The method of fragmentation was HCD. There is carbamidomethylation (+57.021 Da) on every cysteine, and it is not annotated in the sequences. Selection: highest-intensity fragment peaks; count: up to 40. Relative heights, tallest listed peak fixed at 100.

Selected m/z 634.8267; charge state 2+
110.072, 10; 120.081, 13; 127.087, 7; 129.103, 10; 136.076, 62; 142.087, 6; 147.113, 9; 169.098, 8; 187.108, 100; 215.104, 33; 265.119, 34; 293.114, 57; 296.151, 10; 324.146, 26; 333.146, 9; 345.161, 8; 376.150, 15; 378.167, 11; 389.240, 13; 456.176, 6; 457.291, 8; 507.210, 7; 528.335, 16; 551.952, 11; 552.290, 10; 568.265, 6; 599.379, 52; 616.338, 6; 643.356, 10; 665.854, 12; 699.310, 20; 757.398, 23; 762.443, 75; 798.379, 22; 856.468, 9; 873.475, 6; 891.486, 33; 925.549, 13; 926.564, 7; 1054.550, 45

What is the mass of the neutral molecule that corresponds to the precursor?
1267.639 Da; that is (m/z − 1.00728) times 2.

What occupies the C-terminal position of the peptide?
Lysine (K).

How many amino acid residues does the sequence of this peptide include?
Its length is 10 residues.

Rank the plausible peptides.
1. DVYEYPILEK [0.99]

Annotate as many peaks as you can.
129.103 -> y1-H2O | 136.076 -> imm Y | 147.113 -> y1 | 187.108 -> a2 | 215.104 -> b2 | 265.119 -> int YE-CO | 293.114 -> int YE | 378.167 -> b3 | 389.240 -> y3 | 456.176 -> int YEY | 507.210 -> b4 | 599.379 -> y5 | 762.443 -> y6 | 873.475 -> y7-H2O | 891.486 -> y7 | 1054.550 -> y8

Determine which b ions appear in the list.
b2, b3 and b4.

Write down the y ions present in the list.
y1, y3, y5, y6, y7 and y8.